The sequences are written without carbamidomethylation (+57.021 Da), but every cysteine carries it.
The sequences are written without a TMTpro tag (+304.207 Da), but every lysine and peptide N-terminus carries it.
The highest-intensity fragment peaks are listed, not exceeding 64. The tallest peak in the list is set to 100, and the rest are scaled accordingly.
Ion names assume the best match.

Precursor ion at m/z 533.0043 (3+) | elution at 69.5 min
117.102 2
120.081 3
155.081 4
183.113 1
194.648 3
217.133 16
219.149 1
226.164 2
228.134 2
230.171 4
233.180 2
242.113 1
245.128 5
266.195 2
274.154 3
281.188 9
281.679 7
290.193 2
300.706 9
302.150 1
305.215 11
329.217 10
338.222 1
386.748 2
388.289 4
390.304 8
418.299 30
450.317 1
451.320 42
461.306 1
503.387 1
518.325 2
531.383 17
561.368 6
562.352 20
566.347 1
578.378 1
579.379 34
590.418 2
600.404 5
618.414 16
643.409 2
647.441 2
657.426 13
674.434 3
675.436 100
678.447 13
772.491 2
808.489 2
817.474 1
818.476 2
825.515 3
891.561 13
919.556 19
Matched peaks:
451.32,y1 +K
226.16,y1^2+
579.38,y2 +Q
290.19,y2^2+
678.45,y3 +V
825.52,y4 +F
418.30,b1 +I
531.38,b2 +L
618.41,b3 +S
675.44,b4 +G
772.49,b5 +P
919.56,b6 +F
561.37,y2-18
562.35,y2-17
281.68,y2-17^2+
808.49,y4-17
600.40,b3-18
657.43,b4-18
390.30,a1
503.39,a2
590.42,a3
647.44,a4
891.56,a6
155.08,internal GP
217.13,internal PF-28
228.13,internal VQ
242.11,internal SGP
245.13,internal PF
302.15,internal GPF
120.08,imm F
305.22,tag ion
Top hit: ILSGPFVQK, probability 99%
Error: +0.9 ppm | Explained intensity: 86% | Protein match: Trifunctional purine biosynthetic protein adenosine-3 (GART, P22102) | Species: Homo sapiens

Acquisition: Sample organism: Homo sapiens. Recorded for this sample: material: cells. Digest: trypsin. Method used for fragmentation: HCD.